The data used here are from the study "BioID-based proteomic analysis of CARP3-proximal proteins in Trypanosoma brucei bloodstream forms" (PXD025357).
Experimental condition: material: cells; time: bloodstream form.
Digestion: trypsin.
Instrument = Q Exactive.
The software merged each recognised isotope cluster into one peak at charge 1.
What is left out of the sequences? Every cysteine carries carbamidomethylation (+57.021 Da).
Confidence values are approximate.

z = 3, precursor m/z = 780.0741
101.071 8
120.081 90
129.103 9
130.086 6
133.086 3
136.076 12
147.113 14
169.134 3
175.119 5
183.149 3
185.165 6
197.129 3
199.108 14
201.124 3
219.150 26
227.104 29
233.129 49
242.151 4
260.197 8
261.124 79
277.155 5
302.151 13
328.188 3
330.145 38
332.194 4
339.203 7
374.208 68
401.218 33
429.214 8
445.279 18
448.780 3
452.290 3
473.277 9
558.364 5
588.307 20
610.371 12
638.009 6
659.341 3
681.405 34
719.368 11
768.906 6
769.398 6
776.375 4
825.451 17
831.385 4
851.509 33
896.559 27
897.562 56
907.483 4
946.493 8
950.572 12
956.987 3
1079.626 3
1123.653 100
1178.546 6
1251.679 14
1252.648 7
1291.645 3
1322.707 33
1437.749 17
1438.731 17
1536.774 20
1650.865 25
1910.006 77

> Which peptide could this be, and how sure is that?
1. [Gln->pyro-Glu]-QAFVPYLVDAGDEVAVAHNVIK, firm, 99%

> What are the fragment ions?
101.07 is imm Q, 120.08 is imm F, 129.10 is y1-H2O, 130.09 is y1-NH3, 136.08 is imm Y, 147.11 is y1, 169.13 is VP-CO internal, 197.13 is VP internal, 233.13 is PY-CO internal, 242.15 is AVA internal, 260.20 is y2, 261.12 is PY internal, 277.16 is YL internal, 302.15 is a3, 328.19 is LVD internal, 330.15 is b3, 374.21 is PYL internal, 401.22 is a4, 429.21 is b4, 473.28 is VPYL internal, 588.31 is PYLVD internal, 610.37 is y5, 659.34 is PYLVDA internal, 681.41 is y6, 719.37 is y14++, 768.91 is y15++, 825.45 is y16++, 851.51 is y8, 946.49 is y18-H2O++, 950.57 is y9, 1079.63 is y10, 1251.68 is y12, 1322.71 is y13, 1437.75 is y14, 1910.01 is y18